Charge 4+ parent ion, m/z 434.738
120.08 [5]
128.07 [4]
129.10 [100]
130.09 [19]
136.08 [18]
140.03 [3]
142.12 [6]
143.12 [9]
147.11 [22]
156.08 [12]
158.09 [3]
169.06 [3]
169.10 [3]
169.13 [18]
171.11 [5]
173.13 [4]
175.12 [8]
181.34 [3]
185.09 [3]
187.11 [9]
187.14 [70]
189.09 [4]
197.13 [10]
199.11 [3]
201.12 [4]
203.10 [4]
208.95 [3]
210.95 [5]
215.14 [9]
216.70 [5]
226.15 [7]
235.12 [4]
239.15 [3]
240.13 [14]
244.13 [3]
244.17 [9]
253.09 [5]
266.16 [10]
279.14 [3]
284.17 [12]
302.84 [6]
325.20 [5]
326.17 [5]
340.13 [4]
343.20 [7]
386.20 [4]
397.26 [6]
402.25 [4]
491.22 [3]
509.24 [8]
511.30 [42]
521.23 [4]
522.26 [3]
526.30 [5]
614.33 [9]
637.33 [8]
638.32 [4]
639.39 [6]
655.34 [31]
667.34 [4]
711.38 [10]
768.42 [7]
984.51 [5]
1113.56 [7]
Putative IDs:
1. LGQKPVESEEKPARPA: firm
Chemical formula: C75H126N22O25; Matched intensity: 21%; Observed mass: 1734.923 Da; Termini: one end was not made by the enzyme; Stretches of unproven order: L1-G2, Q3-K4, P5-V6, S8-E9, P12-A13, P15-A16
Marked peaks:
143.12,a2
169.10,y2-H2O
171.11,b2
187.11,y2
325.20,y3-H2O
343.20,y3
511.30,y5
639.39,y6
655.34,y12++
768.42,y7
984.51,y9
1113.56,y10

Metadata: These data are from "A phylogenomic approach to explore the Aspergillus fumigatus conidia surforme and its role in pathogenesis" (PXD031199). Conditions of this sample: material: conidial surface peptides (trypsin shaving); medium: potato dextrose agar. Protease for the digest: trypsin. The measurements were made on Q Exactive HF.